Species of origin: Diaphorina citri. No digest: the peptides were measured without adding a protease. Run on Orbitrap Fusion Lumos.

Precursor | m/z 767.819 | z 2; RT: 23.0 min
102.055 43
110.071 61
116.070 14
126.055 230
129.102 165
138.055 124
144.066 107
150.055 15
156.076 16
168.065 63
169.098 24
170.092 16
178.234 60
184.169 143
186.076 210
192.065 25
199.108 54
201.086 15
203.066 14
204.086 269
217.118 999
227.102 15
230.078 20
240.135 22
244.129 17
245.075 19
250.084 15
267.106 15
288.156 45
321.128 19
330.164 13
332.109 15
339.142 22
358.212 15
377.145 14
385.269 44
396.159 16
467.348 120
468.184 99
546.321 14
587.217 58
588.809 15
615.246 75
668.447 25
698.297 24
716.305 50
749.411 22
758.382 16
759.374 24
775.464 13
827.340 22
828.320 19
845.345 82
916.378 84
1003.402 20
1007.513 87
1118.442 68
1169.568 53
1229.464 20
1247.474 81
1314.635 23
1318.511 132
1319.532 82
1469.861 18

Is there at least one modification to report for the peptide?
No, there is none to report.

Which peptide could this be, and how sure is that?
1. NSHEFTEASDEAPT | 0.99

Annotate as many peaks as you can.
102.055 y1-18 | 110.071 imm(H) | 169.098 internal AP | 199.108 y2-18 | 201.086 internal EA | 203.066 internal SD | 217.118 y2 | 245.075 internal DE | 267.106 internal HE | 288.156 y3 | 321.128 b3-18 | 332.109 internal SDE | 339.142 b3 | 468.184 b4 | 615.246 b5 | 698.297 b6-18 | 716.305 b6 | 827.340 b7-18 | 828.320 b7-17 | 845.345 b7 | 916.378 b8 | 1003.402 b9 | 1118.442 b10 | 1229.464 b11-18 | 1247.474 b11 | 1318.511 b12